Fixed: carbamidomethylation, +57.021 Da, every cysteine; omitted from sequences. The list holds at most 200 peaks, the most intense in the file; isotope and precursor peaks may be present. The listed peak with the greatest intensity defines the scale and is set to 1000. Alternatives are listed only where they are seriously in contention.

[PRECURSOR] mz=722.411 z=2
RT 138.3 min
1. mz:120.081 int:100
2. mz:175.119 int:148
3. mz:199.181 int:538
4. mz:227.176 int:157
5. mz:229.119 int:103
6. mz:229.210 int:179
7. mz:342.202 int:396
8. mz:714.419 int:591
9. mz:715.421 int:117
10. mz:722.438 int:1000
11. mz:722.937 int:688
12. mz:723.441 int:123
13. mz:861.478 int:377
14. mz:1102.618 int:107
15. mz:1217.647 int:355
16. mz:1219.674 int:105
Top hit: LLDLQFPIEISR - strong
Modifications: none
Calculated mass: 1442.8133 Da
Explained intensity: 59%
Cleavages seen: 5 of 11
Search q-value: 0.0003
Protein match: WD_REPEATS_REGION domain-containing protein (sec-12, Q21115)
Position in protein: 228-239
Order not shown by the fragments: L4-Q5, P7-S11
Interpreted peaks: imm(F) (120.08), y1 (175.12), a2 (199.18), b2 (227.18), LD internal (229.12), b3 (342.20), y6 (714.42), y6+i (715.42), y7 (861.48), y9 (1102.62), y10 (1217.65)

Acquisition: Organism(s): Caenorhabditis elegans. The sample: material: whole animals, neuronal proteins labelled by TurboID; genotype: pkc-1(nj3) loss of function; pan-neuronal TurboID; time: young adult; extract: streptavidin-enriched proteins, total peptides. Cleaved with trypsin. For these measurements the instrument was Q Exactive HF and fragmentation was done by HCD.